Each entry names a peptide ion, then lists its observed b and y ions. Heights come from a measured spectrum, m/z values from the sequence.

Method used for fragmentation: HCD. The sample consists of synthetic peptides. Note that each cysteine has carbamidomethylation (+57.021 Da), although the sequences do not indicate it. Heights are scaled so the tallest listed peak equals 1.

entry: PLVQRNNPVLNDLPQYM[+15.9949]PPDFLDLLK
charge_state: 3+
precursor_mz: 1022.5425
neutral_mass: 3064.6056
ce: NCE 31
mz: [147.113,211.144,260.197,310.213,373.281,460.259,488.308,509.793,566.335,601.392,680.870,737.412,748.379,785.939,822.458,919.511,960.540,1053.544,1360.733,1473.817,1495.750,1570.870]
intensity: [0.25,0.12,0.24,0.06,0.19,0.30,0.17,0.14,0.09,0.10,0.33,0.08,1.00,0.75,0.07,0.26,0.72,0.19,0.09,0.11,0.69,0.47]
annotation: ["y1","b2","y2","b3","y3","b8^2+","y4","b9^2+","b10^2+","y5","b12^2+","b13^2+","y12^2+","b14^2+","b7","b8","y8","b18^2+","b12","b13","y12","b14"]

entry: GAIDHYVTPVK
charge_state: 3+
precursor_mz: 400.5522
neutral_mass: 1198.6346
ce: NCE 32
mz: [129.066,147.113,172.121,222.644,242.150,246.181,343.234,357.177,422.240,444.282,479.753,494.236,536.295,543.350,571.814,657.299,706.413,756.367,843.472,857.415,958.499]
intensity: [0.47,1.00,0.06,0.01,0.01,0.21,1.00,0.02,0.61,0.43,0.50,0.05,0.24,0.24,0.02,0.06,0.53,0.03,0.09,0.01,0.07]
annotation: ["b2","y1","y3^2+","y4^2+","b3","y2","y3","b4","y7^2+","y4","y8^2+","b5","y9^2+","y5","y10^2+","b6","y6","b7","y7","b8","y8"]

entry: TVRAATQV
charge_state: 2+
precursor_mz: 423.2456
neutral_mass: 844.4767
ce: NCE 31
mz: [118.086,201.123,246.145,250.153,300.677,347.193,357.224,364.706,428.262,499.299,600.346,645.368,728.405]
intensity: [0.64,0.22,0.06,0.08,0.12,0.11,0.24,0.03,0.18,1.00,0.99,0.22,0.99]
annotation: ["y1","b2","y2","b5^2+","b6^2+","y3","b3","b7^2+","b4","b5","b6","y6","b7"]

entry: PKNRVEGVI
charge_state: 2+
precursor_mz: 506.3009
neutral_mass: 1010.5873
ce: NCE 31
mz: [132.102,226.155,231.170,391.219,440.754,457.775,595.367,724.410,781.432,786.447,880.500,914.542]
intensity: [0.34,0.19,0.09,0.32,1.00,0.17,0.11,0.16,0.47,0.51,0.40,0.23]
annotation: ["y1","b2","y2","b7^2+","b8^2+","y8^2+","b5","b6","b7","y7","b8","y8"]

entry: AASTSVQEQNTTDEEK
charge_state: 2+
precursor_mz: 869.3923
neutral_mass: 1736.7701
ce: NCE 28
mz: [143.081,147.113,230.114,276.155,331.161,405.198,418.193,517.262,520.225,611.265,621.273,645.320,660.799,704.315,722.320,754.839,774.363,798.355,833.874,836.363,902.421,964.422,1016.464,1093.464,1117.512,1221.523,1320.591,1407.623,1508.671,1595.703]
intensity: [0.20,0.15,0.17,0.17,0.10,0.15,0.16,0.17,0.20,0.07,0.26,0.11,0.05,0.08,0.26,0.09,0.08,0.13,0.02,0.42,0.05,0.38,0.03,0.69,0.03,1.00,0.37,0.40,0.05,0.03]
annotation: ["b2","y1","b3","y2","b4","y3","b5","b6","y4","y10^2+","y5","b7","y11^2+","y12^2+","y6","y13^2+","b8","y14^2+","y15^2+","y7","b9","y8","b10","y9","b11","y10","y11","y12","y13","y14"]

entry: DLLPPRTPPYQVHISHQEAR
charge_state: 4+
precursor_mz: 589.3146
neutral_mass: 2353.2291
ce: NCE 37
mz: [175.119,229.118,246.156,364.178,375.199,420.720,489.249,503.257,538.783,639.334,640.316,671.685,709.380,727.348,781.397,840.432,958.498,977.491,1076.560]
intensity: [0.16,0.72,0.29,0.05,0.05,0.14,0.34,0.12,0.07,0.19,0.27,0.54,0.10,1.00,0.16,0.64,0.11,0.41,0.09]
annotation: ["y1","b2","y2","y6^2+","y3","y7^2+","y8^2+","y4","y9^2+","y16^3+","y5","y17^3+","y18^3+","y6","y13^2+","y7","y16^2+","y8","y9"]

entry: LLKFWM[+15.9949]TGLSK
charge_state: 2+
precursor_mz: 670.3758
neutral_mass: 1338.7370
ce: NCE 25
mz: [147.113,227.175,234.145,347.229,355.270,404.250,502.339,505.298,557.292,597.323,613.834,652.333,688.418,835.453,838.413,936.501,985.481,993.523,1106.607,1113.576,1193.639]
intensity: [0.06,0.09,0.13,0.02,0.09,0.04,0.19,0.06,1.00,0.03,0.23,0.12,0.05,0.03,0.28,0.01,0.57,0.02,0.05,0.22,0.03]
annotation: ["y1","b2","y2","y3","b3","y4","b4","y5","y9^2+","b10^2+","y10^2+","y6","b5","b6","y7","b7","y8","b8","b9","y9","b10"]

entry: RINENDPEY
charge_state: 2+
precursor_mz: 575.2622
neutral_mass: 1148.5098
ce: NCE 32
mz: [182.081,270.192,311.124,371.678,384.235,408.177,420.204,513.278,627.321,742.348,839.401,968.443]
intensity: [0.28,0.04,0.02,0.03,0.05,0.13,0.03,0.06,0.09,1.00,0.05,0.32]
annotation: ["y1","b2","y2","b6^2+","b3","y3","b7^2+","b4","b5","b6","b7","b8"]

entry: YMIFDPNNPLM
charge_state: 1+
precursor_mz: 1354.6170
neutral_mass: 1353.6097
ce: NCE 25
mz: [360.195,408.195,474.238,670.291,685.334,800.361,947.429,995.429,1092.482,1205.566]
intensity: [0.14,0.06,0.10,0.09,1.00,0.35,0.13,0.54,0.08,0.20]
annotation: ["y3","b3","y4","b5","y6","y7","y8","b8","b9","b10"]

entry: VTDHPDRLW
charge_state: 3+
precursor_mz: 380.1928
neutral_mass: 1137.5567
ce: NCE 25
mz: [201.123,205.097,227.108,318.181,343.685,412.214,469.728,474.282,520.251,589.309,686.362,823.421]
intensity: [0.04,0.32,0.01,0.01,0.09,0.35,0.11,0.03,1.00,0.05,0.72,0.04]
annotation: ["b2","y1","b4^2+","y2","y5^2+","y6^2+","y7^2+","y3","y8^2+","y4","y5","y6"]

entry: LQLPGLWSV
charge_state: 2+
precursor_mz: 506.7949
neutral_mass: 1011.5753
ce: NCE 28
mz: [118.086,205.118,242.150,355.234,509.308,622.392,658.356,808.472]
intensity: [0.33,1.00,1.00,0.25,0.23,0.56,0.37,0.23]
annotation: ["y1","y2","b2","b3","b5","b6","y6","b7"]